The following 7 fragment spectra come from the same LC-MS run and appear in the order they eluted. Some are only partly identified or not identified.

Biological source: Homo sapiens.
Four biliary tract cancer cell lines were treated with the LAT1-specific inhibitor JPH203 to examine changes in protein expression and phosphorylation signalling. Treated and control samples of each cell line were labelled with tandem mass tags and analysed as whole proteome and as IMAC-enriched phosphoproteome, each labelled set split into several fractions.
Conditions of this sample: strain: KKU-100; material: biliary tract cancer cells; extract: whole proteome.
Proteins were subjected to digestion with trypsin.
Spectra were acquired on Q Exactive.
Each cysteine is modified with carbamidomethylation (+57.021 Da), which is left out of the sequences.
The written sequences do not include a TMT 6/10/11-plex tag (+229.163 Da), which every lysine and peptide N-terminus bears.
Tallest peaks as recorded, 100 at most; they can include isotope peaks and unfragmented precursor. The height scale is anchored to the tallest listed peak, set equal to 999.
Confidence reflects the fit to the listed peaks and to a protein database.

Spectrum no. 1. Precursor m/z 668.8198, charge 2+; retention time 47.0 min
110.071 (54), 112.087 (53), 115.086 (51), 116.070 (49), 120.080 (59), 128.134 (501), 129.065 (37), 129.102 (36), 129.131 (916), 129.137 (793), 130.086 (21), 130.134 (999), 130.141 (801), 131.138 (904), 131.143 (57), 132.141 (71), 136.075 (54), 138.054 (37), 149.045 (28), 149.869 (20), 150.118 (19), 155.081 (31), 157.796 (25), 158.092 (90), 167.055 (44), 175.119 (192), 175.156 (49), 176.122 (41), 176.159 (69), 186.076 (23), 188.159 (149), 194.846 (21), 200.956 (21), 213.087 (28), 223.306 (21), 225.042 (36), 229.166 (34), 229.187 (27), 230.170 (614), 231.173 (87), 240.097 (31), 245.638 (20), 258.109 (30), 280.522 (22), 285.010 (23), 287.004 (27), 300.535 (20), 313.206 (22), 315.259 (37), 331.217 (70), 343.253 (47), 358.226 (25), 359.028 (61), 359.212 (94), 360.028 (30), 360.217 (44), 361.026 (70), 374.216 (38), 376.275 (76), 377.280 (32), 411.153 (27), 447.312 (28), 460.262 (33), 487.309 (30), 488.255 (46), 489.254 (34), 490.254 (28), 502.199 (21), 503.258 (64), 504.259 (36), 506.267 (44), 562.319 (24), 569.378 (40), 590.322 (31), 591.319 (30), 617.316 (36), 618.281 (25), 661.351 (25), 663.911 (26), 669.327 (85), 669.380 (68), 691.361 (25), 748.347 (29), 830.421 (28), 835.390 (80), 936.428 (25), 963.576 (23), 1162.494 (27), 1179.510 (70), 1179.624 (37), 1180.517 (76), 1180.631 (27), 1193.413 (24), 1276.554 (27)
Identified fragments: none
Best hit: unidentified

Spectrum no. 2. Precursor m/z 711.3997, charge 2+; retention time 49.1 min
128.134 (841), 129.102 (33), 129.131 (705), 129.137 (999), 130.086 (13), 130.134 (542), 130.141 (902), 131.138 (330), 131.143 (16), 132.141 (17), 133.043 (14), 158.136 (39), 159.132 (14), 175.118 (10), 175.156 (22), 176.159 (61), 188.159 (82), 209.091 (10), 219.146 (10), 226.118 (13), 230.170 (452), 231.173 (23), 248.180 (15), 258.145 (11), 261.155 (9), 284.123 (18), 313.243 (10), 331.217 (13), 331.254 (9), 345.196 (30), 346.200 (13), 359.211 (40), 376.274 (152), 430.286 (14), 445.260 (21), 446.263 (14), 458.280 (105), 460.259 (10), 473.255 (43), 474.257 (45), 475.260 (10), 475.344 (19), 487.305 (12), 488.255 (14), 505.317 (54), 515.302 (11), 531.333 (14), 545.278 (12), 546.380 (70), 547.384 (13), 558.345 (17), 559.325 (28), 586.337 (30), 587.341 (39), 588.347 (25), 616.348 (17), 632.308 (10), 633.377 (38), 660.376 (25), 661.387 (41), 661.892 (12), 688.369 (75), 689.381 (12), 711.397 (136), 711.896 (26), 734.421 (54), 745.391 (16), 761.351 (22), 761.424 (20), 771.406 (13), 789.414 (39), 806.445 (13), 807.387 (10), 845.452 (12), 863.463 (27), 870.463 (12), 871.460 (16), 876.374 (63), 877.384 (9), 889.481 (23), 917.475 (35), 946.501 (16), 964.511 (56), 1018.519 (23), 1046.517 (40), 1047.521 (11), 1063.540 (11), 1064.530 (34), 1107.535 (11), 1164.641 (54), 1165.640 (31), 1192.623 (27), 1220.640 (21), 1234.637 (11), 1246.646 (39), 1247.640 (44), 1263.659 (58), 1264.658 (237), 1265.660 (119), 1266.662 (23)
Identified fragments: 376.274 = y1+, 505.317 = y2+, 633.377 = y3+, 331.217 = b1+, 531.333 = b3+, 660.376 = b4+, 789.414 = b5+, 917.475 = b6+, 1046.517 = b7+, 487.305 = y2-H2O+, 616.348 = y3-NH3+, 745.391 = y4-NH3+, 771.406 = b5-H2O+, 761.424 = a5+, 889.481 = a6+, 1018.519 = a7+, 711.397 = precursor++, 230.170 = tag ion, 128.134 = tag reporter, 129.131 = tag reporter, 129.137 = tag reporter, 130.134 = tag reporter, 130.141 = tag reporter, 131.138 = tag reporter, 131.143 = tag reporter, 132.141 = tag reporter isotope, 231.173 = tag ion isotope, 711.896 = precursor++ isotope, 1047.521 = b7+ isotope
Best hit: TLSEEQEK (confidence 0.85) / anything else (confidence 0.15)
PTMs: only the fixed ones; Organism: Homo sapiens; Order taken from the database: L2-S3

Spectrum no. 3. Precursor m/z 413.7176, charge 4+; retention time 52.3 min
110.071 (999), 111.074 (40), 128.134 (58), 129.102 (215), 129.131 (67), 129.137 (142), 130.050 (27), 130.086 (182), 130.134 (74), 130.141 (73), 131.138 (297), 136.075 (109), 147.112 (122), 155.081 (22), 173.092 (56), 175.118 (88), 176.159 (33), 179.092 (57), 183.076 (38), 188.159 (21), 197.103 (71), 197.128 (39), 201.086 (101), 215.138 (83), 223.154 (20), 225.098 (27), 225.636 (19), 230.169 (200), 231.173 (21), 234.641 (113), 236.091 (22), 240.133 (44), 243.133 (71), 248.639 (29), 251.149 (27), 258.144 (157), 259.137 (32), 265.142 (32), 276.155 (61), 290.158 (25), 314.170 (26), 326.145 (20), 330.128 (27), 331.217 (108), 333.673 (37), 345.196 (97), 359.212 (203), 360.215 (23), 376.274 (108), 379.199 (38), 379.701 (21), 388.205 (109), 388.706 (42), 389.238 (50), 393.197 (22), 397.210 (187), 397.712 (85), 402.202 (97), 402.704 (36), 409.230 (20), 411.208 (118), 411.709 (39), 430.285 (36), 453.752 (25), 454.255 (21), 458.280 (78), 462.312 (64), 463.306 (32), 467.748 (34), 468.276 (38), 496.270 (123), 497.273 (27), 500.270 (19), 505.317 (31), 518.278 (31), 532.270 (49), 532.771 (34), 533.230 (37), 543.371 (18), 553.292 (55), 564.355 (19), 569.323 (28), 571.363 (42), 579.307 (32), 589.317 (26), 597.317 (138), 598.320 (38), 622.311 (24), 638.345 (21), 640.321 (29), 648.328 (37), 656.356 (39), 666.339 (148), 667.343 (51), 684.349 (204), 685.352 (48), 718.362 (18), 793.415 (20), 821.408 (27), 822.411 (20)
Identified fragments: none
Best hit: unidentified

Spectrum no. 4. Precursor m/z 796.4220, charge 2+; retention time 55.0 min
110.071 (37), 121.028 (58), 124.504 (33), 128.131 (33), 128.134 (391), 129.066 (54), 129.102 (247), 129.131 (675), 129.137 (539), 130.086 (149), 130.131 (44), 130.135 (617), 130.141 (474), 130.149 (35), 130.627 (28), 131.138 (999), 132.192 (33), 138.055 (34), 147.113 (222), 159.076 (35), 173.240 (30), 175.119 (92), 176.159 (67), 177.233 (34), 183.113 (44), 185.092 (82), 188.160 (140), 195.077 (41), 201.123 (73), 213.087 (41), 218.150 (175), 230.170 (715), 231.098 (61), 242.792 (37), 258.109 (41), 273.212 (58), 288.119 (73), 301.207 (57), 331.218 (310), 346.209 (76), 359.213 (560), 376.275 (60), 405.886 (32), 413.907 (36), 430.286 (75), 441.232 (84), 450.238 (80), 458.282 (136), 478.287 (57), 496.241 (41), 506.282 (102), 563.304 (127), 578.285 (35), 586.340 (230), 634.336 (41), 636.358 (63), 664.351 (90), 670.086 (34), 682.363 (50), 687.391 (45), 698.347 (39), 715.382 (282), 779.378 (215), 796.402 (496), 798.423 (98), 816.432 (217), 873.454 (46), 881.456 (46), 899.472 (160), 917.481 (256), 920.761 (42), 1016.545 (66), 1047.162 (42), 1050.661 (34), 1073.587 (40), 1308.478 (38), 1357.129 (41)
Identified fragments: none
Best hit: none found

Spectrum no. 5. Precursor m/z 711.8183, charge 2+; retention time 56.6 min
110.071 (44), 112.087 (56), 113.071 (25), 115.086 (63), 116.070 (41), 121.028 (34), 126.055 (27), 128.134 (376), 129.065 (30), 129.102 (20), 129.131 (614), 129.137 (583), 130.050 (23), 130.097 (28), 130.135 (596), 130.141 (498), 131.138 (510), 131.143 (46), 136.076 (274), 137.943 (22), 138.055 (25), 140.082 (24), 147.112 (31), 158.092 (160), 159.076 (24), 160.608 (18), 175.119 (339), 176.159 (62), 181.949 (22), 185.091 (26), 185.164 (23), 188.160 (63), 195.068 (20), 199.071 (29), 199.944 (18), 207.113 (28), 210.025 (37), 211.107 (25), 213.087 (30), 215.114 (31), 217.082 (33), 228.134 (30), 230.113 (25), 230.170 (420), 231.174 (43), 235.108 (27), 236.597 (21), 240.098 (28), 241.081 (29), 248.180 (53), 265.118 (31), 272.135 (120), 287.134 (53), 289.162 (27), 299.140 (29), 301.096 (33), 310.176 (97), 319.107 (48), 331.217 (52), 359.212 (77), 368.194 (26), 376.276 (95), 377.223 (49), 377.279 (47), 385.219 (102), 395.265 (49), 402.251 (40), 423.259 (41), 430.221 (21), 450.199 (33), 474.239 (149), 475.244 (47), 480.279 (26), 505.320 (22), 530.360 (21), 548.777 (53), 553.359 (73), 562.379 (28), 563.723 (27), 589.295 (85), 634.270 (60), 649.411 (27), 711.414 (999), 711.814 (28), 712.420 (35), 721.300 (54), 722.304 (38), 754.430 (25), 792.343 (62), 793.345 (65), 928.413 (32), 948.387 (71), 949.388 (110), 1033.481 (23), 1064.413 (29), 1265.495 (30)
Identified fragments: none
Best hit: unknown

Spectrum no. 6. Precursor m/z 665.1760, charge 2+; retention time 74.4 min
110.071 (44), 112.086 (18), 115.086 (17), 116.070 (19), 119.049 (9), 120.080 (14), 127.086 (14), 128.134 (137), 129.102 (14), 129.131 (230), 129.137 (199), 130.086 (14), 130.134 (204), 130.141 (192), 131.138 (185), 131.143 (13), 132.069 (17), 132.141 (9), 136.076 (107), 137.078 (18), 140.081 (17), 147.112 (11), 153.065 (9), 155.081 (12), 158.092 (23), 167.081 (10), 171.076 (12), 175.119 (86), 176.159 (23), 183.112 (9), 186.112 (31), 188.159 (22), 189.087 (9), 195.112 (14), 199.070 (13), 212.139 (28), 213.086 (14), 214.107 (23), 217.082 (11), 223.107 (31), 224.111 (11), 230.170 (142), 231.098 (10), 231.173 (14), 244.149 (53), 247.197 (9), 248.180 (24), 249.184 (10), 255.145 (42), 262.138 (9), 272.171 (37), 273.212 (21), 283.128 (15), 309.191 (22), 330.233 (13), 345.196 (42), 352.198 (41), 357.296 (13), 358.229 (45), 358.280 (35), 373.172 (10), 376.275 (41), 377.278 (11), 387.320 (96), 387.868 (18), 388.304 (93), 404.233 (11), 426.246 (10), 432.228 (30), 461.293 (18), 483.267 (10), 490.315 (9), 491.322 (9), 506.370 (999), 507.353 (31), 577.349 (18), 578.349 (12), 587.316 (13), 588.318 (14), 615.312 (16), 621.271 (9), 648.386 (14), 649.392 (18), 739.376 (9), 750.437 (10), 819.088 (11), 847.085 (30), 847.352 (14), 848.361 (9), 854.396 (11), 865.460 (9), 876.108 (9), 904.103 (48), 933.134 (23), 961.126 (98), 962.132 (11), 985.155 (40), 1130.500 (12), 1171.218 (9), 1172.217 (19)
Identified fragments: none
Best hit: unassigned

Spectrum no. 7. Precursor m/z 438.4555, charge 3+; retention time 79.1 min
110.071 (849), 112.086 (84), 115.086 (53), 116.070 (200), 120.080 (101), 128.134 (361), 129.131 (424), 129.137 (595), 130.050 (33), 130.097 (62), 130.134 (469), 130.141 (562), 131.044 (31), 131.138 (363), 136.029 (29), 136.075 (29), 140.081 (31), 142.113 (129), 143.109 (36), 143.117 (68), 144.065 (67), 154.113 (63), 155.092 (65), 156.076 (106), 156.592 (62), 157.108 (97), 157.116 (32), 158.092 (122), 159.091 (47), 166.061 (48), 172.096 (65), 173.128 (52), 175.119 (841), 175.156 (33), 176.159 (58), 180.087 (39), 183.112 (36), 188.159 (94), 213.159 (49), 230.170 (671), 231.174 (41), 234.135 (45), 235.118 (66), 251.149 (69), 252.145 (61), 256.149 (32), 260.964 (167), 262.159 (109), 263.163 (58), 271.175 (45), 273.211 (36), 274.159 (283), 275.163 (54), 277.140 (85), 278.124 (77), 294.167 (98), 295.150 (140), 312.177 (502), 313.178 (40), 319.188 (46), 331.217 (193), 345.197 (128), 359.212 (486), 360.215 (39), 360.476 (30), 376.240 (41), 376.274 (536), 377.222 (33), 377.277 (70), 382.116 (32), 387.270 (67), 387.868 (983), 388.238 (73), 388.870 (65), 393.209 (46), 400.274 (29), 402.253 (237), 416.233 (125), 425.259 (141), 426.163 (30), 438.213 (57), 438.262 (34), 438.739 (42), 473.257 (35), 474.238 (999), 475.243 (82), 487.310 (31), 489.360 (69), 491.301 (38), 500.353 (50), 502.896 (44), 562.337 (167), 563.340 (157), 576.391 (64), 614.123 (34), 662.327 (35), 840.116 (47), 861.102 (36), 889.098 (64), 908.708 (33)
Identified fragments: none
Best hit: none found